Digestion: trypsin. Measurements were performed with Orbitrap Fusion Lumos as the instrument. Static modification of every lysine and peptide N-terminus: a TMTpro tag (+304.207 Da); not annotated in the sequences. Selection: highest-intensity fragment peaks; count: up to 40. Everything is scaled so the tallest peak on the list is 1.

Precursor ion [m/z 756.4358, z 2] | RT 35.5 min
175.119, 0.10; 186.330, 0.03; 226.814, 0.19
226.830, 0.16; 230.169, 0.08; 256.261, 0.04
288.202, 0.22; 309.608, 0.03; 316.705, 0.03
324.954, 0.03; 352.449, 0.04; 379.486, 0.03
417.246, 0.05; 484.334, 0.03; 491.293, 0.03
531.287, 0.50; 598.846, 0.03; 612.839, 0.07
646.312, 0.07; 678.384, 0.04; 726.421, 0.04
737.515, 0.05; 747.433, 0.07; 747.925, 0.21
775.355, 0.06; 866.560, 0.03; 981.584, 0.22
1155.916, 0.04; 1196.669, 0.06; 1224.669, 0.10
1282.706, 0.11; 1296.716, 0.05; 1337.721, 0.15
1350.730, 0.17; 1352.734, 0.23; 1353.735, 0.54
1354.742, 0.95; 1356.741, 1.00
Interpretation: KEDNELR [secure, 99%]
Modified residues: only the fixed ones
Molecular formula: C52[13C]14H112N14[15N]4O21
Theoretical neutral mass: 1510.8601 Da
Error: -2.0 ppm
Matched intensity: 31%
Bonds covered: 6 of 6
Observed mass: 1510.857 Da
Residues whose order the peaks leave open: none
Annotated peaks: y1 = 175.119, y2 = 288.202, y3 = 417.246, y4 = 531.287, b5++ = 612.839, y5 = 646.312, b1 = 737.515, precursor-H2O++ = 747.433, precursor-NH3++ = 747.925, y6 = 775.355, b2 = 866.560, b3 = 981.584, a5 = 1196.669, b5 = 1224.669